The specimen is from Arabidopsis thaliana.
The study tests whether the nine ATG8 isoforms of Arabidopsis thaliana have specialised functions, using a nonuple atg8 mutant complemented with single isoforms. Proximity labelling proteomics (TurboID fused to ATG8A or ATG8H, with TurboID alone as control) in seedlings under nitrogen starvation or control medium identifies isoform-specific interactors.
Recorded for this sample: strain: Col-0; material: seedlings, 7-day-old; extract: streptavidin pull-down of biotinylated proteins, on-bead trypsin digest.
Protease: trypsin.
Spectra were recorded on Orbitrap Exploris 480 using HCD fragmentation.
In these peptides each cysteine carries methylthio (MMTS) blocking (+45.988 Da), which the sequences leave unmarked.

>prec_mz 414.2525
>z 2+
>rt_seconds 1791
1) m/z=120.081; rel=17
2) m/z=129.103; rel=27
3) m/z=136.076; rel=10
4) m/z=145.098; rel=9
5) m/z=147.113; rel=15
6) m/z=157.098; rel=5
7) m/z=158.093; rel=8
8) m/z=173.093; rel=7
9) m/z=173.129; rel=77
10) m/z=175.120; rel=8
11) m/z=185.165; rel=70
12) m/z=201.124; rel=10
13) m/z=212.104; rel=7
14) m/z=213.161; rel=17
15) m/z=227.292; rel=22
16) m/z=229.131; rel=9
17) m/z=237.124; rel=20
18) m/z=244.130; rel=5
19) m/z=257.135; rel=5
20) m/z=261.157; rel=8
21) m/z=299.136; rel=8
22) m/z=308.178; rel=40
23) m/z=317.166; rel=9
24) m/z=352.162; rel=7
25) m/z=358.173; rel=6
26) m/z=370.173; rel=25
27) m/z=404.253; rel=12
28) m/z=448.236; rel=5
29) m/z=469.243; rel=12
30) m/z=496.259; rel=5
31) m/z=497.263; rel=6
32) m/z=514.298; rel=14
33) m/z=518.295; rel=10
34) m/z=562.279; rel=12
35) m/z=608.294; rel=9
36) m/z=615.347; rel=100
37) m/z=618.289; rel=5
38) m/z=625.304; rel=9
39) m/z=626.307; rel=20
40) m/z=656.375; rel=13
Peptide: IVPNSAVK
Confidence: strong
Lower-ranked matches: none found
Formula: C37H66N10O11; Calculated monoisotopic mass: 826.4913 Da; Precursor error: -1.0 ppm; Bond coverage: 4 of 7; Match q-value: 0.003; Residues the ladder does not order: I1-V2, S5-V7
Matched peaks:
147.113  y1 +K
404.253  y4 +SAV
518.295  y5 +N
615.347  y6 +P
308.178  y6²⁺
213.161  b2 +IV
129.103  y1-H2O
185.165  a2
299.136  PNS internal
370.173  PNSA internal
469.243  PNSAV internal